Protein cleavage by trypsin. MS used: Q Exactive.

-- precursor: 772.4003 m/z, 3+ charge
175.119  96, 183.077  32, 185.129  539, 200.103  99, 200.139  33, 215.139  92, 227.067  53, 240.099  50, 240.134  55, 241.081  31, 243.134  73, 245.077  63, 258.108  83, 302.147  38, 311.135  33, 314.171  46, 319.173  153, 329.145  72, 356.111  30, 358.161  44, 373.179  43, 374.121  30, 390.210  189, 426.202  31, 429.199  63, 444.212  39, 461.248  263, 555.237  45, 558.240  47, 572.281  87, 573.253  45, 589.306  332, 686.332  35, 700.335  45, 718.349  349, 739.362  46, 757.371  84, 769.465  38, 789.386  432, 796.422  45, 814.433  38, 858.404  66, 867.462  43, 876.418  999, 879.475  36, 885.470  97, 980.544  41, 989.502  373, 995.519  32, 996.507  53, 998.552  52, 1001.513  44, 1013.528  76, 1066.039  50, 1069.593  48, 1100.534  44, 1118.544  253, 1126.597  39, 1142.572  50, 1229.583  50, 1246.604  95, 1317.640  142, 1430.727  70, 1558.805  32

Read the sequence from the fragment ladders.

The precursor ion (m/z 772.4003, charge 3+) has a neutral mass of 2314.179 Da.

Reading the y ions from the C-terminus, with water plus a proton (19.018) as the start:
y1 175.119: +156.101 = R
y3 319.173: +144.054 = a gap that fits G + S (order open)
y4 390.210: +71.037 = A
y5 461.248: +71.038 = A
y6 589.306: +128.058 = Q
y7 718.349: +129.043 = E
y8 789.386: +71.037 = A
y9 876.418: +87.032 = S
y10 989.502: +113.084 = L/I
y11 1118.544: +129.042 = E
y12 1246.604: +128.060 = Q
y13 1317.640: +71.036 = A
y14 1430.727: +113.087 = L/I
Whole peptide (MH+) minus the last y ion: 884.46 = a gap that this step does not resolve

The b ladder begins at 1.007 (a proton) and is read from the N-terminus:
b2 185.129: +184.122 = a gap that fits A + L/I (order open)
b3 314.171: +129.042 = E
b4 429.199: +115.028 = D
b5 558.240: +129.041 = E
b6 686.332: +128.092 = K
b7 757.371: +71.039 = A
b8 885.470: +128.099 = K
b9 998.552: +113.082 = L/I
b10 1069.593: +71.041 = A

Sequence with mass gaps: <184.122>EDEKAKLAQELSAEQAA<144.054>R. L = Leu or Ile.

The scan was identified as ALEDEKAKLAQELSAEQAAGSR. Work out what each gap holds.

AL weighs 184.121, for the gap of 184.122.
GS weighs 144.053, for the gap of 144.054.
The whole peptide comes to 2314.176 Da, against 2314.179 measured.

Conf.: 0.99
Matched peaks: 175.119 y1; 185.129 b2; 200.103 internal AQ; 200.139 internal KA; 215.139 internal LE-28; 227.067 internal ED-18; 240.099 internal QE-18; 243.134 internal LE; 245.077 internal ED; 258.108 internal QE; 302.147 y3-17; 311.135 internal AQE-18; 314.171 b3; 319.173 y3; 329.145 internal AQE; 356.111 internal EDE-18; 358.161 internal LED; 373.179 y4-17; 374.121 internal EDE; 390.210 y4; 429.199 b4; 444.212 internal DEKA; 461.248 y5; 558.240 b5; 572.281 y6-17; 589.306 y6; 686.332 b6; 700.335 y7-18; 718.349 y7; 739.362 b7-18; 757.371 b7; 789.386 y8; 858.404 y9-18; 867.462 b8-18; 876.418 y9; 879.475 y17^2+; 885.470 b8; 980.544 b9-18; 989.502 y10; 998.552 b9; 1001.513 y19^2+; 1066.039 y20^2+; 1069.593 b10; 1100.534 y11-18; 1118.544 y11; 1229.583 y12-17; 1246.604 y12; 1317.640 y13; 1430.727 y14